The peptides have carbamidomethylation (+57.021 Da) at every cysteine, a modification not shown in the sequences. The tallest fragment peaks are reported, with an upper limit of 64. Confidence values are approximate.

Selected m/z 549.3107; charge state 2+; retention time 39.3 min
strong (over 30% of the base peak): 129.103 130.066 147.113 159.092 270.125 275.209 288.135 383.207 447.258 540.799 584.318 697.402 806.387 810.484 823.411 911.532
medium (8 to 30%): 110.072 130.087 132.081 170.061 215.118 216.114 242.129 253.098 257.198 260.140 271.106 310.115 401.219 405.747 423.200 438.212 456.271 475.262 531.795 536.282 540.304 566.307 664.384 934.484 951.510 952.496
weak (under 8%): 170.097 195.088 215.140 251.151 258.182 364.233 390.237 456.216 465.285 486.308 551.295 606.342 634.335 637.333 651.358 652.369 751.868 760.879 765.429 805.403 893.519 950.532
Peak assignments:
- W immonium, 159.092
- y7+, 810.484
- y5+, 584.318
- y8+, 911.532
- parent-NH3++, 540.799
- y2+, 275.209
- y1-H2O+, 129.103
- y6+, 697.402
- b7+, 823.411
- b3-H2O+, 383.207
- b2-H2O+, 270.125
- y1+, 147.113
- y4+, 447.258
- b2+, 288.135
- a2+, 260.140
- y1-NH3+, 130.087
- internal HGD, 310.115
- internal HGDK, 438.212
- parent-H2O++, 540.304
- b8-NH3+, 934.484
- y8++, 456.271
- y5-H2O+, 566.307
- b3+, 401.219
- y7++, 405.747
- b8+, 951.510
- H immonium, 110.072
- y2-H2O+, 257.198
- internal IHGD, 423.200
- internal LIH, 364.233
- b5+, 651.358
- internal IH, 251.151
- internal TLIH, 465.285
- y8-H2O+, 893.519
- y3+, 390.237
- internal TL, 215.140
- b7-H2O+, 805.403
- y2-NH3+, 258.182
- internal HG, 195.088
Best candidate: WTLIHGDKK (confidence 99%)
PTMs: none
Monoisotopic mass: 1096.6029 Da
Precursor mass error: +3.6 ppm
Share of listed intensity explained: 79%
Source protein: Cytosolic 10-formyltetrahydrofolate dehydrogenase (ALDH1L1, O75891)
Residues: 121-129
Organism: Homo sapiens

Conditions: The sample material stems from Homo sapiens. How were the ions fragmented? By HCD.